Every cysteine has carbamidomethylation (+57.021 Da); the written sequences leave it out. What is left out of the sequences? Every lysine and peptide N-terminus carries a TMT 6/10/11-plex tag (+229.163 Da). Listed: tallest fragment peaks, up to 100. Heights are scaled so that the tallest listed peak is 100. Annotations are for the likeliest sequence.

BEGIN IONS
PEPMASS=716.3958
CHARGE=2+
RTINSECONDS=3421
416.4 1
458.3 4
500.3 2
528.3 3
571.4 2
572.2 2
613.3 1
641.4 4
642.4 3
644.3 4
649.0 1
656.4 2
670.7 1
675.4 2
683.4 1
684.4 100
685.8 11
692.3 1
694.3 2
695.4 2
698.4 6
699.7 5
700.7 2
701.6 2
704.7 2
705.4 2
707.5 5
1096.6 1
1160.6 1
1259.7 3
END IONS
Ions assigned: parent-H2O^2+ (707.5)
Putative IDs:
* GEM[Oxidation]NVTLGIPR 90%
Theoretical neutral mass: 1430.7754 Da; Bond coverage: 0 of 10; From protein: DNA-directed RNA polymerase I subunit RPA1 (POLR1A, O95602); Observed mass: 1430.777 Da; Order taken from the database: G1-R11

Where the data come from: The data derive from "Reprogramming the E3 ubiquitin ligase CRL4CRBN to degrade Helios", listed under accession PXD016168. Taxonomy: Homo sapiens. The sample: run type: fraction series; strain: Jurkat; material: cells; health: T-cell acute lymphoblastic leukemia cell line; time: 4 hours; tmt channels: vehicle (DMSO) x3, ALV1 1 µM, ALV2 1 µM; fraction: 3. The proteins were cleaved with trypsin. Run on Orbitrap Fusion Lumos, fragmented with CID. The fragment scans are low resolution (about ±0.5 m/z).